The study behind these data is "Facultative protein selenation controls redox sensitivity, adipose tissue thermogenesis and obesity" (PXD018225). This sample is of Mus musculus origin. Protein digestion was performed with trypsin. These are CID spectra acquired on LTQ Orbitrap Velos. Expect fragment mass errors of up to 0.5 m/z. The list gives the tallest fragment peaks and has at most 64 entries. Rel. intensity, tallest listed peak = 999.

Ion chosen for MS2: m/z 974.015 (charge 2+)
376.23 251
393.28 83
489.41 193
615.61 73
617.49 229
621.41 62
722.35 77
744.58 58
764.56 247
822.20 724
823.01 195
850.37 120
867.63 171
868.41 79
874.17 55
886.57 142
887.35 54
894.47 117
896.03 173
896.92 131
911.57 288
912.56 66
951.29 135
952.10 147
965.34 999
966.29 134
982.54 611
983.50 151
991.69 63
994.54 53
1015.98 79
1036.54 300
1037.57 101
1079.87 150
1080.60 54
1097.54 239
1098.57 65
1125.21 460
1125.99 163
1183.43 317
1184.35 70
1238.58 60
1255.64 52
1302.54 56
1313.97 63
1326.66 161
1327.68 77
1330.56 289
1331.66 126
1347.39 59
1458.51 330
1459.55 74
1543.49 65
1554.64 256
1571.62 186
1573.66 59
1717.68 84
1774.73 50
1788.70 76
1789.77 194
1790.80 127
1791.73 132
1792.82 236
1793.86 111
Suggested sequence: (tmt)-YC(nem)TQDAFFQIK(tmt)
ID confidence: 0.99
PTMs: a TMT 6/10/11-plex tag on the N-terminus, N-ethylmaleimide on C2 and a TMT 6/10/11-plex tag on K11; Formula: C85[13C]8H137N17[15N]2O24S; Monoisotopic mass: 1946.0014 Da; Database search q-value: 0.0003; Source protein: Delta(3,5)-Delta(2,4)-dienoyl-CoA isomerase, mitochondrial (Ech1, O35459); Residues: 185-195; Taxon: Mus musculus; Precursor neutral mass: 1946.015 Da; Residues whose order the peaks leave open: none
Peaks accounted for: 376.23 = y1 +K(tmt), 489.41 = y2 +I, 617.49 = y3 +Q, 764.56 = y4 +F, 911.57 = y5 +F, 982.54 = y6 +A, 1097.54 = y7 +D, 1326.66 = y9 +TQ, 393.28 = b1 +(tmt)-Y, 621.41 = b2 +C(nem), 722.35 = b3 +T, 850.37 = b4 +Q, 1036.54 = b6 +DA, 1183.43 = b7 +F, 1330.56 = b8 +F, 1458.51 = b9 +Q, 1571.62 = b10 +I, 894.47 = y5-NH3, 1080.60 = y7-NH3, 1302.54 = a8, 1554.64 = y10 or b10-NH3, 912.56 = y5 13C, 983.50 = y6 13C, 1037.57 = b6 13C, 1098.57 = y7 13C, 1184.35 = b7 13C, 1327.68 = y9 13C, 1331.66 = b8 13C, 1459.55 = b9 13C